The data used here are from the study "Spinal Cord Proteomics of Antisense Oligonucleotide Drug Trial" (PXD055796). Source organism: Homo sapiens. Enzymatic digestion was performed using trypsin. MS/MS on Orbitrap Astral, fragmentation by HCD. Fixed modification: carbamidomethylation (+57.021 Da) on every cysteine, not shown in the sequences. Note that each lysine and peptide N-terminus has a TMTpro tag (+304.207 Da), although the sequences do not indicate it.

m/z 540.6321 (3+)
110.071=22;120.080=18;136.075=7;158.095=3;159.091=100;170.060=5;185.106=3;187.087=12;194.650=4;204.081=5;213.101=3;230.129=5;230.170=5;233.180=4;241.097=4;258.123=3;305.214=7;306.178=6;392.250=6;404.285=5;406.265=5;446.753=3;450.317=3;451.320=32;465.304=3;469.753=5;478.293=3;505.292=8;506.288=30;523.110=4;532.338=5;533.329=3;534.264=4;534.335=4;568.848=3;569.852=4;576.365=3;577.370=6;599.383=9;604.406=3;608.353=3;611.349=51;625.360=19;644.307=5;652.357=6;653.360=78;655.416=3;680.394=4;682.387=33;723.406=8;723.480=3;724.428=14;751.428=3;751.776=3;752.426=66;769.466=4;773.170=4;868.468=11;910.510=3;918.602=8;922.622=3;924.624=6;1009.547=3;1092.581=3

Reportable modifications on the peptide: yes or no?
No, none.

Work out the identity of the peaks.
y1: 451.320
y2: 611.349
y2^2+: 306.178
y3: 682.387
y4: 868.468
b1: 392.250
b3: 506.288
b4: 653.360
b5: 752.426
b7: 1009.547
a3: 478.293
a4: 625.360
a5: 724.428
internal WA-CO: 230.129
internal WA: 258.123
immonium F: 120.080
immonium W: 159.091
cleaved tag: 305.214

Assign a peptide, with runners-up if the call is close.
1. SGGFVWACK | 0.99

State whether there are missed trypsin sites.
None present.

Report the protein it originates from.
Isocitrate dehydrogenase [NADP], mitochondrial (IDH2, P48735), residues 301 to 309.